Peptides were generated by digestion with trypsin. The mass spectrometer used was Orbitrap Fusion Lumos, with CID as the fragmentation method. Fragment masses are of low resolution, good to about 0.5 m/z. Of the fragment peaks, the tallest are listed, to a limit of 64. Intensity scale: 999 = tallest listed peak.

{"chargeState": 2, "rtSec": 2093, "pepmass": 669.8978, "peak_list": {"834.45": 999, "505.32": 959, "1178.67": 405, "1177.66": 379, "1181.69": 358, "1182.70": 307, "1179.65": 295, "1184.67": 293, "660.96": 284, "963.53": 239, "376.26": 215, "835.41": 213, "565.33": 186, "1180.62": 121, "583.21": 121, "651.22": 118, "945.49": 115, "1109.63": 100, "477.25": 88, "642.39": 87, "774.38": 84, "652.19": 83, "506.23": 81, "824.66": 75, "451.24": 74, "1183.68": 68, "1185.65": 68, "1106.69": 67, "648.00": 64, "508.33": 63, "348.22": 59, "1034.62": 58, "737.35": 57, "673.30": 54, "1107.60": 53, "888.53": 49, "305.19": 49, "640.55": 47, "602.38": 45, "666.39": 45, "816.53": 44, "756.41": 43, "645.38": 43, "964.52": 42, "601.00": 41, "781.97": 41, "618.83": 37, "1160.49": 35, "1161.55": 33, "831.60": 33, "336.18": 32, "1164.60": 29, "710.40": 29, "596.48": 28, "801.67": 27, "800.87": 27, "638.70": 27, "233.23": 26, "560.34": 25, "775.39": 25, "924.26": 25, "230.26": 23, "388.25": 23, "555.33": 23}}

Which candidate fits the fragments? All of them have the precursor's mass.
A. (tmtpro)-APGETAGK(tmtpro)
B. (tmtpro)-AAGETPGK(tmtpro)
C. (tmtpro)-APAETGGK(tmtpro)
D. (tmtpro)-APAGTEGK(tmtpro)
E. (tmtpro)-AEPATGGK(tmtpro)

(tmtpro)-AEPATGGK(tmtpro), listed as E. Count the b and y ions that match: 6 for A, 7 for B, 10 for C, 7 for D and 14 for E.

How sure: secure, 99%
Fragment ions: a1 348.22, b1 376.26, y1 451.24, a2 477.25, b2 505.32, b2 13C 506.23, y2 508.33, y3 565.33, b3 602.38, a4 645.38, precursor-H2O++ 660.96, y4 666.39, b4 673.30, y5 737.35, b5-H2O 756.41, b5 774.38, b5 13C 775.39, y6-H2O 816.53, y6 834.45, y6 13C 835.41, b7 888.53, y7-H2O 945.49, y7 963.53, y7 13C 964.52